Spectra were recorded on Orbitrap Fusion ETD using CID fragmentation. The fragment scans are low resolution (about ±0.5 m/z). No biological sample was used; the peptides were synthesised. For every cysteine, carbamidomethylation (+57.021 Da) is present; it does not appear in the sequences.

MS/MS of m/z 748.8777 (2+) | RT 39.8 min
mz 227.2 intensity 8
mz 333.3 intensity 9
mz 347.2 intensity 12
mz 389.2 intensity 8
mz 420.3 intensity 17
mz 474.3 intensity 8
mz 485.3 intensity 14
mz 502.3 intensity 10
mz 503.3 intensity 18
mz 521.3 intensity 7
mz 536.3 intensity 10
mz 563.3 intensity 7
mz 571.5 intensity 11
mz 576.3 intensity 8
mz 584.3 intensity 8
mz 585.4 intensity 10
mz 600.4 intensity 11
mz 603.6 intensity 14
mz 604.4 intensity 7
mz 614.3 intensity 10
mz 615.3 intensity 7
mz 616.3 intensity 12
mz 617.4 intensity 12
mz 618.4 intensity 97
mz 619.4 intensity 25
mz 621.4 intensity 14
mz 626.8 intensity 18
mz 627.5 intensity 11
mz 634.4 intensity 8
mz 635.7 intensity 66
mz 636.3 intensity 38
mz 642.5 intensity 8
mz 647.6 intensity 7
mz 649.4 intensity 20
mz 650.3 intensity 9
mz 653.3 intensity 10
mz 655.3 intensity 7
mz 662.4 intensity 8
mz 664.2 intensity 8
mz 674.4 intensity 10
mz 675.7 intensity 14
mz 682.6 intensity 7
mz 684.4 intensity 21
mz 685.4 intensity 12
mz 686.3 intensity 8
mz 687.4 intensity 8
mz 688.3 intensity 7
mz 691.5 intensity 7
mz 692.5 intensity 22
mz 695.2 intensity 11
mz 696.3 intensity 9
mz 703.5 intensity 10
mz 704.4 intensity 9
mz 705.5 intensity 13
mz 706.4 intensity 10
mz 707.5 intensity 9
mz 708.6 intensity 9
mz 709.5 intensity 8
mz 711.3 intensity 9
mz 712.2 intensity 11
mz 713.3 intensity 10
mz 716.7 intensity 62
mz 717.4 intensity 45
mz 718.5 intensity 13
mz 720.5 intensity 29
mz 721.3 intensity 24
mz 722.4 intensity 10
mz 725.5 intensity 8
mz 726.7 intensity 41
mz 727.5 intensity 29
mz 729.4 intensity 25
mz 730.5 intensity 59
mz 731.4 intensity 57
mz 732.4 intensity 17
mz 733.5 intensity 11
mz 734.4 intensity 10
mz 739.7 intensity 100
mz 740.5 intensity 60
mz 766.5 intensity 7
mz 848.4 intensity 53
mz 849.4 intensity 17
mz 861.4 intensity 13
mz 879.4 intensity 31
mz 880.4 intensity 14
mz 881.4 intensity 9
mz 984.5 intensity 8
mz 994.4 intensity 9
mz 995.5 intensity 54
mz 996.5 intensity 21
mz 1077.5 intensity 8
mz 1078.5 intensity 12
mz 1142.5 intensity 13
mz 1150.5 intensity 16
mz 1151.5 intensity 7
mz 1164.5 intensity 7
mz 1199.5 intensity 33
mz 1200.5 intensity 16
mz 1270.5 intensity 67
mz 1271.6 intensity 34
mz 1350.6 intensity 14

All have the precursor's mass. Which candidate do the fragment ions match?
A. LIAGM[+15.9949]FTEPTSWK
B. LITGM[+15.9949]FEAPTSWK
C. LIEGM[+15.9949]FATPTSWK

A fits best. Compare the matched b and y ions: 20 for A, 13 for B and 14 for C.

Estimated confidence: 99%
Annotation:
b2 227.2
y2 333.3
y3 420.3
a5 474.3
b5 502.3
y4 521.3
y5-H2O or y10++ 600.4
y5 618.4
y5 isotope 619.4
y11++ 635.7
b6 649.4
b6 isotope 650.3
y12++ 692.5
parent-H2O++ 739.7
y7 848.4
y7 isotope 849.4
b8-H2O 861.4
b8 879.4
b8 isotope 880.4
y8 995.5
y8 isotope 996.5
b10 1077.5
y9 1142.5
b11 1164.5
y10 1199.5
y10 isotope 1200.5
y11 1270.5
y11 isotope 1271.6
b12 1350.6